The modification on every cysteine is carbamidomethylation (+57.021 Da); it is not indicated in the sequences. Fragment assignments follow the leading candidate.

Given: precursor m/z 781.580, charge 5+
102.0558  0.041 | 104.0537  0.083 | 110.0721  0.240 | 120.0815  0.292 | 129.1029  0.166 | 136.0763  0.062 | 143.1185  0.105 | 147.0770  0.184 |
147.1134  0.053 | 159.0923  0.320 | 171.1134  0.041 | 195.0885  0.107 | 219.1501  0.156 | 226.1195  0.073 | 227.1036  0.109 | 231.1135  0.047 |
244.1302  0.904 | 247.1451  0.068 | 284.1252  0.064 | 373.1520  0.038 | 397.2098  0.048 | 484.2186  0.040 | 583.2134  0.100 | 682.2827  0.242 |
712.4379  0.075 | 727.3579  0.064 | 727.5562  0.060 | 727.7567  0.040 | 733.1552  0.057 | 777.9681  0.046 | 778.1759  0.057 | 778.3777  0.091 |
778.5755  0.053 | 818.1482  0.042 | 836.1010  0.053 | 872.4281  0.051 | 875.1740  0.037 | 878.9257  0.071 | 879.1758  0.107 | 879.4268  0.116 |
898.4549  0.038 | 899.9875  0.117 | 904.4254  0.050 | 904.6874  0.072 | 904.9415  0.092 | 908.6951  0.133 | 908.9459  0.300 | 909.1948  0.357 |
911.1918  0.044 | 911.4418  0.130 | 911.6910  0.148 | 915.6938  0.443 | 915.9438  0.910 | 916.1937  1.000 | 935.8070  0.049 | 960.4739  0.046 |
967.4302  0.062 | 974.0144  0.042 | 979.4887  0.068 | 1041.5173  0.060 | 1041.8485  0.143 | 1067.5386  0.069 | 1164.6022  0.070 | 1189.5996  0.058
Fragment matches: 104.0537 is imm M | 110.0721 is imm H | 120.0815 is imm F | 136.0763 is imm Y | 147.0770 is y_1 | 159.0923 is imm W | 195.0885 is b_2 | 226.1195 is y_2-H2O | 227.1036 is y_2-NH3 | 244.1302 is y_2 | 484.2186 is b_9 2+ | 583.2134 is b_6 | 682.2827 is b_7 | 777.9681 is prec-NH3 5+ | 778.1759 is prec-NH3 5+ isotope | 778.3777 is prec-NH3 5+ 2nd isotope | 778.5755 is prec-NH3 5+ 3rd isotope | 935.8070 is y_22 3+ | 967.4302 is b_9 | 979.4887 is y_23 3+ | 1041.5173 is y_24 3+ | 1041.8485 is y_24 3+ isotope
Proposed peptide: HGTDDGVVWMNWKGSWYSMRKMSMKIRPFFPQ selected as M+1, moderate, 75%; HGTDDGVVWMN(deam)WKGSWYSMRKMSMKIRPFFPQ, very low, 15%
Measured neutral mass: 3902.864 Da (M+1 peak)

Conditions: Derived from Homo sapiens. Method used for fragmentation: HCD.